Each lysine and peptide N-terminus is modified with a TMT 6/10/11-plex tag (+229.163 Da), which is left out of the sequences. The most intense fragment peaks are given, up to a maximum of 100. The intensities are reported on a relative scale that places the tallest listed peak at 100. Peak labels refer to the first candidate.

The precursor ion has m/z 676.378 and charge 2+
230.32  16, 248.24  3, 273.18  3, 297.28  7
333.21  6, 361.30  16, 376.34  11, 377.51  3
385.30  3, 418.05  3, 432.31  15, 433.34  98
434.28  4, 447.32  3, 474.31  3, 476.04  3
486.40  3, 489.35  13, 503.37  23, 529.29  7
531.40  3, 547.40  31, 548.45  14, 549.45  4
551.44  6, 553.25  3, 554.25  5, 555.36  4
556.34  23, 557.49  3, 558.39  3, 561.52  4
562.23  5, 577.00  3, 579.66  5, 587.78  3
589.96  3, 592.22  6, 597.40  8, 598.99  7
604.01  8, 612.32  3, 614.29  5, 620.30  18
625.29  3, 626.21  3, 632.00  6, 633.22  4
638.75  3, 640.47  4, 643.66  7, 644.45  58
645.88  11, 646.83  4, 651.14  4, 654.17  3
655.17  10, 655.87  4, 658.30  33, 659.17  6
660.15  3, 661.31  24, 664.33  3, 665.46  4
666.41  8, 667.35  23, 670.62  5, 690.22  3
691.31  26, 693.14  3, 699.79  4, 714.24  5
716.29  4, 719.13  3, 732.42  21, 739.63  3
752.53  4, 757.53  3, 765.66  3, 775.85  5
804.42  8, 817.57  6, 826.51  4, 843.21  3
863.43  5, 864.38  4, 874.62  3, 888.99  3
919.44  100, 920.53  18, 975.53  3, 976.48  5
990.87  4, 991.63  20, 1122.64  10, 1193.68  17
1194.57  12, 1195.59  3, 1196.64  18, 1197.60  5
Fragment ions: 376.34 = y1 +K; 433.34 = y2 +G; 661.31 = y4 +ID; 732.42 = y5 +A; 863.43 = y6 +M; 920.53 = y7 +G; 991.63 = y8 +A; 361.30 = b1 +M; 432.31 = b2 +A; 489.35 = b3 +G; 620.30 = b4 +M; 691.31 = b5 +A; 804.42 = b6 +I; 919.44 = b7 +D; 976.48 = b8 +G; 644.45 = y4-NH3; 333.21 = a1; 667.35 = p-H2O++; 377.51 = y1 M+1; 434.28 = y2 M+1
ID: MAGMAIDGK
Est. probability: 0.99
Modifications: only the fixed ones; Molecular formula: C52[13C]8H104N12[15N]2O16S2; Calculated monoisotopic mass: 1350.7405 Da; Bond coverage: 8 of 8; Precursor neutral mass: 1350.741 Da; Order taken from the database: none

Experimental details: The proteins were cleaved with trypsin. Acquisition details: instrument Orbitrap Fusion Lumos, fragmentation CID. MS2 resolution: low (0.5 m/z tolerance).